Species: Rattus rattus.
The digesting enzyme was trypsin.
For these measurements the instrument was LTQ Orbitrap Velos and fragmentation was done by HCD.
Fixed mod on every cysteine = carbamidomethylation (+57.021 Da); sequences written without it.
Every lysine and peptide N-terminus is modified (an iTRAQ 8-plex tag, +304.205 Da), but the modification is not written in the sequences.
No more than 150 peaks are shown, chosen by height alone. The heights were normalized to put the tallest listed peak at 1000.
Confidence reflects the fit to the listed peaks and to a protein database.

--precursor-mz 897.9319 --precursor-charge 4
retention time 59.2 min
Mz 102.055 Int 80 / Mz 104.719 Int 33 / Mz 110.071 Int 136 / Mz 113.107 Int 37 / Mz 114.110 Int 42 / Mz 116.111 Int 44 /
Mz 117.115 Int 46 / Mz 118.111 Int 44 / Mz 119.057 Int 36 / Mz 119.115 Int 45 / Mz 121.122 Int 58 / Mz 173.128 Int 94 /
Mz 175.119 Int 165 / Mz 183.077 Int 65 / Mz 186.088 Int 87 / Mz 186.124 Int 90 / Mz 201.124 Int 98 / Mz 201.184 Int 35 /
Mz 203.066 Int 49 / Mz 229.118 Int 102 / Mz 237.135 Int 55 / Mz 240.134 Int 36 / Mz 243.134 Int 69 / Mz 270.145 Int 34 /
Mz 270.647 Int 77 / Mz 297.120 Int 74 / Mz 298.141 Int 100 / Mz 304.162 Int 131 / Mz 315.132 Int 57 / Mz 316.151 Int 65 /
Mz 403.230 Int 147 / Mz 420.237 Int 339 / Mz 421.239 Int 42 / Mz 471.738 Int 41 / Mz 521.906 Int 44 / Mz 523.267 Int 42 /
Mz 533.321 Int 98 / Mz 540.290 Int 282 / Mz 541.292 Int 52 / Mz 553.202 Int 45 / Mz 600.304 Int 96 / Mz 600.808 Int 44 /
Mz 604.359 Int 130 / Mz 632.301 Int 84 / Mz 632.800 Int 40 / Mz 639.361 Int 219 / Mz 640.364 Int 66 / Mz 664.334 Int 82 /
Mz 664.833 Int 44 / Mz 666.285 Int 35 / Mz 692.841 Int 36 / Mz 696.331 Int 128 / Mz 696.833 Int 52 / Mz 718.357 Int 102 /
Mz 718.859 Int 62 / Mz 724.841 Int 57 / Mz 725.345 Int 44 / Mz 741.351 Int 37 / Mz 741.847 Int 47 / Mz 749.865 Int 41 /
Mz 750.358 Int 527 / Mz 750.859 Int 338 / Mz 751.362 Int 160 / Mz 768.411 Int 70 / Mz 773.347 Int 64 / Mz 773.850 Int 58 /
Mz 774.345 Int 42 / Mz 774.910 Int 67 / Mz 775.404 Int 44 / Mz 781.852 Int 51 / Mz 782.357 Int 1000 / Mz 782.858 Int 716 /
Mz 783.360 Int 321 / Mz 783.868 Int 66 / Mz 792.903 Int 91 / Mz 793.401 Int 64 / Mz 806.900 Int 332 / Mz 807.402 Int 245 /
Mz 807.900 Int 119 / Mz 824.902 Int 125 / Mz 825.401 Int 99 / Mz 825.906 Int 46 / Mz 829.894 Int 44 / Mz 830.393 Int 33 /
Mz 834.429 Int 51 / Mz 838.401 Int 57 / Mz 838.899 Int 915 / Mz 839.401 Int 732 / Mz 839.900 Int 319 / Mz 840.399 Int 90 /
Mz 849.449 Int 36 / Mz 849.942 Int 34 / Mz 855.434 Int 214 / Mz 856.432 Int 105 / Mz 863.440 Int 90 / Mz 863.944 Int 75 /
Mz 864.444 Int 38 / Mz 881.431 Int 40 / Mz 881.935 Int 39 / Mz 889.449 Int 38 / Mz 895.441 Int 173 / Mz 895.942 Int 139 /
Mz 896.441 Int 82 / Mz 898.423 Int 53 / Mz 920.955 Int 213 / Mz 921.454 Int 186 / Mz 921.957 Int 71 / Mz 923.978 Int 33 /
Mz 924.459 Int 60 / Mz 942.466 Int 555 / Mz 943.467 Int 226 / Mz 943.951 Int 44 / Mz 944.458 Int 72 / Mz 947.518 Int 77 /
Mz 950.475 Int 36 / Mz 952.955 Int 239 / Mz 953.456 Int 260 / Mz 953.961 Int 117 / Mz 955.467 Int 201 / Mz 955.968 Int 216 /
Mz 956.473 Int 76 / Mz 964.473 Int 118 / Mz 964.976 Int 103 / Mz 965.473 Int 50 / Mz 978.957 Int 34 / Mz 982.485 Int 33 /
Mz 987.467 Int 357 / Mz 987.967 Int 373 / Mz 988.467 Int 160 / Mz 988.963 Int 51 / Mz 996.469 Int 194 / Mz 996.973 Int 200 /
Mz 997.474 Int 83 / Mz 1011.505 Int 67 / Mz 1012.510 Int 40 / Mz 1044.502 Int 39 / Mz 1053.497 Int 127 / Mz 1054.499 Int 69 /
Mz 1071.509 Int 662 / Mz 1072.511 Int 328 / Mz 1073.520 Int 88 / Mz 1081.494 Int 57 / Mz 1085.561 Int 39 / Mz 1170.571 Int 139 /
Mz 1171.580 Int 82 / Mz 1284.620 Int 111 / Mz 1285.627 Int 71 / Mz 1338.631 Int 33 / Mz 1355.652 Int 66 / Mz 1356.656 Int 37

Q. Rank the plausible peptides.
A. DLAM(ox)M(ox)IHDQGDLIDSIEANVESSEVHVER (confidence 99%)

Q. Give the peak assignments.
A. 782.357 b11²⁺, 838.899 b12²⁺, 839.401 b12²⁺ M+1, 782.858 b11²⁺ M+1, 1071.509 y9, 942.466 y8, 987.967 b15-H2O²⁺ M+1, 987.467 b15-H2O²⁺, 420.237 b1, 1072.511 y9 M+1, 783.360 b11²⁺ M+2, 839.900 b12²⁺ M+2, 540.290 y4, 953.456 b14²⁺ M+1, 952.955 b14²⁺, 943.467 y8 M+1, 639.361 y5, 855.434 y7, 996.973 b15²⁺ M+1, 996.469 b15²⁺, 895.441 b13²⁺, 175.119 y1, 988.467 b15-H2O²⁺ M+2, 403.230 y3, 1170.571 y10, 895.942 b13²⁺ M+1, 110.071 H immonium, 304.162 y2, 604.359 b3, 696.331 b9²⁺, 1053.497 y9-H2O, 953.961 b14²⁺ M+2, 1284.620 y11, 856.432 y7 M+1, 229.118 int(DL), 298.141 int(IDS-H2O), 533.321 b2, 201.124 int(SI), 173.128 int(SI-CO), 840.399 b12²⁺ M+3, 1073.520 y9 M+2, 186.088 int(QG), 632.301 b8²⁺, 997.474 b15²⁺ M+2, 896.441 b13²⁺ M+2, 1171.580 y10 M+1, 102.055 E immonium, 270.647 y4²⁺, 947.518 b6-CH4SO, 297.120 int(EAN-H2O), 944.458 b14-H2O²⁺ M+1, 1285.627 y11 M+1, 768.411 y6, 243.134 int(IE), 1054.499 y9-H2O M+1, 1011.505 b6, 1355.652 y12, 783.868 b11²⁺ M+3, 640.364 y5 M+1, 316.151 int(IDS), 773.347 b11-H2O²⁺, 924.459 y8-H2O, 121.122 reporter, 773.850 b11-H2O²⁺ M+1, 838.401 y7-NH3, 724.841 b10²⁺, 315.132 int(EAN), 237.135 int(VH), 541.292 y4 M+1, 696.833 b9²⁺ M+1, 988.963 b15-H2O²⁺ M+3, 834.429 b5-CH4SO, 203.066 int(DS), 117.115 reporter, 119.115 reporter, 118.111 reporter, 829.894 b12-H2O²⁺, 943.951 b14-H2O²⁺, 725.345 b10²⁺ M+1, 116.111 reporter, 114.110 reporter, 523.267 y4-NH3, 774.345 b11-H2O²⁺ M+2, 421.239 b1 M+1, 471.738 y8²⁺, 632.800 b8²⁺ M+1, 1012.510 b6 M+1, 881.935 p-CH4SO⁴⁺, 1356.656 y12 M+1, 113.107 reporter, 830.393 b12-H2O²⁺ M+1, 1338.631 y12-NH3

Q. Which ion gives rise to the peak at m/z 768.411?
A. m/z 768.411 is y6: the last 6 residues (EVHVER), charge 1+.

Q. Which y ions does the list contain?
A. y1, y2, y3, y4, y5, y6, y7, y8, y9, y10, y11 and y12.

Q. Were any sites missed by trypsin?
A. No site was missed.

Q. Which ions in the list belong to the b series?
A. b1, b2, b3, b6, b8, b9, b10, b11, b12, b13, b14 and b15.